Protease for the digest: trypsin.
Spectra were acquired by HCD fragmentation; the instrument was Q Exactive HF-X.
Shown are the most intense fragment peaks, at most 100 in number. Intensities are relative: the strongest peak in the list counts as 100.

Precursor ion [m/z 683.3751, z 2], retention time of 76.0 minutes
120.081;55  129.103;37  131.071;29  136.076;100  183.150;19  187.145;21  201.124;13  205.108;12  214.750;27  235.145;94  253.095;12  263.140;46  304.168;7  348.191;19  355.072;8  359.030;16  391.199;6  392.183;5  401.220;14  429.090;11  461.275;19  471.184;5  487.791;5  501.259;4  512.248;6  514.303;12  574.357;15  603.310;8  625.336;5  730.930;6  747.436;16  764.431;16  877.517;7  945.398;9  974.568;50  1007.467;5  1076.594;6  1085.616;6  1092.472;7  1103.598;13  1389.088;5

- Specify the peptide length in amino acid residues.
  A total of 12 residues.

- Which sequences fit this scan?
  VYEPLW(+3.99)LIGSGK 90%

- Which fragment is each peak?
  {"y4": 348.191, "y5 +I": 461.275, "y6 +L": 574.357, "y7 +W(+3.99)": 764.431, "y8 +L": 877.517, "y9 +P": 974.568, "y9++": 487.791, "b2 +VY": 263.140, "b3 +E": 392.183, "y1-H2O": 129.103, "y11-NH3++": 625.336, "a2": 235.145, "int(LW(+3.99))": 304.168, "int(PLW(+3.99))": 401.220, "int(PLW(+3.99)L)": 514.303, "Y immonium": 136.076}

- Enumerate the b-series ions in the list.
  b2 and b3.

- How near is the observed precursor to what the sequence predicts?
  The theoretical value, m/z 683.3743, yields a relative error of +1.2 ppm.